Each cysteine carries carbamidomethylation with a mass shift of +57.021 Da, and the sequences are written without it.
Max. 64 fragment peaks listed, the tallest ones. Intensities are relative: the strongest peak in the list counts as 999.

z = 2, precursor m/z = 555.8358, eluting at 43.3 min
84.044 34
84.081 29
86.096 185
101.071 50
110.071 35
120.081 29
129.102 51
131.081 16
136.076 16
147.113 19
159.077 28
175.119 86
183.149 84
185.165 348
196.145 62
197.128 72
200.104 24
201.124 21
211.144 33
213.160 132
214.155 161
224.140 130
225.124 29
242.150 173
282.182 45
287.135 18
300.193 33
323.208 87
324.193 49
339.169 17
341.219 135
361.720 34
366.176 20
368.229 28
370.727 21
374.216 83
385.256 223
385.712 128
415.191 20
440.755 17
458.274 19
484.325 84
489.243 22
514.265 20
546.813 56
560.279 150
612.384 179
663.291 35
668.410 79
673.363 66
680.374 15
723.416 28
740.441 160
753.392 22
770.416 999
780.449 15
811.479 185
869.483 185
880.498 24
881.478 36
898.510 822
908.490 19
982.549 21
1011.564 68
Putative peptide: VLSAQQVPLR
How sure: 99%
Runners-up: nothing close
Modified residues: none; Calculated mass: 1109.6557 Da; Matched intensity: 49%; Protein match: Uncharacterized protein (TGME49_239400, A0A125YXW8); Protein's organism: Toxoplasma gondii; Observed mass: 1109.657 Da
Fragment assignments: 84.044 is Q-NH3 immonium; 86.096 is L/I immonium; 101.071 is Q immonium; 131.081 is int. SA-CO; 159.077 is int. SA; 175.119 is y1; 183.149 is int. PL-CO; 185.165 is a2; 197.128 is int. VP; 200.104 is int. AQ; 201.124 is int. LS; 211.144 is int. PL; 213.160 is b2; 282.182 is b3-H2O; 287.135 is int. SAQ; 300.193 is b3; 368.229 is y3-NH3; 370.727 is y6++; 385.256 is y3; 440.755 is y8-H2O++; 484.325 is y4; 612.384 is y5; 723.416 is y6-NH3; 740.441 is y6; 811.479 is y7; 880.498 is y8-H2O; 881.478 is y8-NH3; 898.510 is y8
Further peaks fit a co-eluting peptide: QLVPIADQAR, charge 2, m/z 555.82; its peaks: 242.150 is b2; 341.219 is b3; 374.216 is y3; 489.243 is y4; 560.279 is y5; 673.363 is y6; 770.416 is y7; 869.483 is y8

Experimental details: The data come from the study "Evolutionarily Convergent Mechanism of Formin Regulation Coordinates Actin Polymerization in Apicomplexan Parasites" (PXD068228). Sample source (organism): Toxoplasma gondii ME49. Proteolytic enzyme: trypsin. MS instrument: Orbitrap Eclipse.